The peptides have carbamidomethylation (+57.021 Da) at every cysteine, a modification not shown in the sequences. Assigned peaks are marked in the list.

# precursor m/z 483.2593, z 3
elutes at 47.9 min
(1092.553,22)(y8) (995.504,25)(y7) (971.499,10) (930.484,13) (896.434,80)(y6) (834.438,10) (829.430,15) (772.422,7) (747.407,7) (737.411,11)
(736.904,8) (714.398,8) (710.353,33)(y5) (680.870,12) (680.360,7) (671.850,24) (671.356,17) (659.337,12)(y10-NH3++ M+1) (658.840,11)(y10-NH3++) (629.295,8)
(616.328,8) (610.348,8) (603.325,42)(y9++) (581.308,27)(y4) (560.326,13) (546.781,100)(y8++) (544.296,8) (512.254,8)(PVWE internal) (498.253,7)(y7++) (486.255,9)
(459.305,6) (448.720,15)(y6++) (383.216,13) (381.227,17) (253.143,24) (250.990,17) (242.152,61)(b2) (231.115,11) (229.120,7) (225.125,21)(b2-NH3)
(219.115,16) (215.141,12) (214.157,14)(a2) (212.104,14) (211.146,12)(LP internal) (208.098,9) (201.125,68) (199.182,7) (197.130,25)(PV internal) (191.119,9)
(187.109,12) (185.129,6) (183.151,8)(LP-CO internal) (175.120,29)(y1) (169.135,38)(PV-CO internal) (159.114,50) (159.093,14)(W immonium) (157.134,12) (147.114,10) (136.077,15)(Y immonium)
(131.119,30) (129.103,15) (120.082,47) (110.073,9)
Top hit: LQLPVWEYKDR at M+1
Reliability: probable
Modifications: none; Molecular formula: C68H103N17O18; Calculated mass: 1445.7667 Da; Share of listed intensity explained: 50%; Organism: Homo sapiens; Measured neutral mass: 1446.756 Da (M+1 peak); Order taken from the database: L1-Q2, Y8-D10

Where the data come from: The sample under study is from Homo sapiens. The protease here was trypsin. The fragmentation method was HCD.